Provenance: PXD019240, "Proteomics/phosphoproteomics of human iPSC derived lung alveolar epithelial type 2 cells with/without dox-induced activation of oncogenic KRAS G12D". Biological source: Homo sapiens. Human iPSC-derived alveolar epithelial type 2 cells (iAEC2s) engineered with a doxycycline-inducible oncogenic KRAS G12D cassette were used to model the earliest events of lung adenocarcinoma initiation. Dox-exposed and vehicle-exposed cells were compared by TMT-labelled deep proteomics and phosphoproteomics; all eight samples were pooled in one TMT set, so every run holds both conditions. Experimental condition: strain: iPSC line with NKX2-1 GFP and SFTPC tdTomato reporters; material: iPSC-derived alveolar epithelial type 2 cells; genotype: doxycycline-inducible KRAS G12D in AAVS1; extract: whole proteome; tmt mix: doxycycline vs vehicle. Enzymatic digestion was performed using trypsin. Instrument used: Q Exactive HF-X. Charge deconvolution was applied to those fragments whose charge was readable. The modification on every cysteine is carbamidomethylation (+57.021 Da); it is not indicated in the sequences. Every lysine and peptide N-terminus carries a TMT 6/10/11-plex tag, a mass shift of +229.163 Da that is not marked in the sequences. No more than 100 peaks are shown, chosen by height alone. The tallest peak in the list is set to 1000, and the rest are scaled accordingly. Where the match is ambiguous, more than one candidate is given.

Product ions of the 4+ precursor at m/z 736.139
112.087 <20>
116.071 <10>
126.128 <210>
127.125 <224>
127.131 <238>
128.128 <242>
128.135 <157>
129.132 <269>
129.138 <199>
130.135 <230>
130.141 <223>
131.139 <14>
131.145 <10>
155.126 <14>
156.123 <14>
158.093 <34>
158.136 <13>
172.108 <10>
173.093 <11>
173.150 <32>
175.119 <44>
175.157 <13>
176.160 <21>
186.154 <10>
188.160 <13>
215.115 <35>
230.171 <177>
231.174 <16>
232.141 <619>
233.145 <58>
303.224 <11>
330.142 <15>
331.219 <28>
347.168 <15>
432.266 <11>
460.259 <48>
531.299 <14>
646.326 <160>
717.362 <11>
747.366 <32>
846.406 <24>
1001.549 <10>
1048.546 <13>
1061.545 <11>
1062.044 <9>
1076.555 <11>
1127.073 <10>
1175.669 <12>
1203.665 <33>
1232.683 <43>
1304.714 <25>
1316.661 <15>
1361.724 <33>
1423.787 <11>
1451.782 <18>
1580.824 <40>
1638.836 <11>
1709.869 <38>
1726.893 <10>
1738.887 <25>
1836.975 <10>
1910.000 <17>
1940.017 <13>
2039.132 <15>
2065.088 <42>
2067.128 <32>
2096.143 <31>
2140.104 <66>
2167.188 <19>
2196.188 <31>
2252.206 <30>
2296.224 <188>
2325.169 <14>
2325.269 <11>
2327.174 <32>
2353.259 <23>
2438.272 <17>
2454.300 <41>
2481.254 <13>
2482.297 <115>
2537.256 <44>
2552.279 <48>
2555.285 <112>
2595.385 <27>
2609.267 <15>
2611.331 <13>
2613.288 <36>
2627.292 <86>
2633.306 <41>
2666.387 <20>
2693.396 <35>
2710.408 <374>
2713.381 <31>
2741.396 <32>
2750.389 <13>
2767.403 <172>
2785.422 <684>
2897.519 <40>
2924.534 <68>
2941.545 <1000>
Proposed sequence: TEADAEKTFEEKQGTEIDGR (99%)
Mods: only the fixed ones | Theoretical neutral mass: 2940.5285 Da | Matched intensity: 74% | Organism: Homo sapiens | Order not fixed by the main ion series: none
Ions assigned: 2941.545 is p; 232.141 is y2; 2710.408 is b18; 129.132 is tag reporter; 128.128 is tag reporter; 127.131 is tag reporter; 130.135 is tag reporter; 127.125 is tag reporter; 130.141 is tag reporter; 126.128 is tag reporter; 129.138 is tag reporter; 2296.224 is y16; 230.171 is tag ion; 646.326 is b4; 128.135 is tag reporter; 2482.297 is b16; 233.145 is y2+i; 460.259 is b2; 175.119 is y1; 1232.683 is y9; 2454.300 is a16; 1580.824 is b10; 1709.869 is b11; 215.115 is y2-NH3; 2693.396 is b18-NH3; 158.093 is y1-NH3; 1203.665 is b7; 1361.724 is y10; 2067.128 is b12; 747.366 is y7; 2096.143 is y14; 2252.206 is b14; 331.219 is b1; 2595.385 is b17; 1304.714 is b8; 1738.887 is y13; 846.406 is b6; 2353.259 is b15; 112.087 is Imm-R-NH3; 1451.782 is b9; 231.174 is tag ion+i; 2039.132 is a12; 330.142 is y3-NH3; 347.168 is y3; 131.139 is tag reporter; 531.299 is b3; 2611.331 is y19; 2750.389 is b19-NH3; 1175.669 is a7; 2325.269 is a15; 432.266 is a2; 1423.787 is a9; 303.224 is a1; 717.362 is b5; 131.145 is tag reporter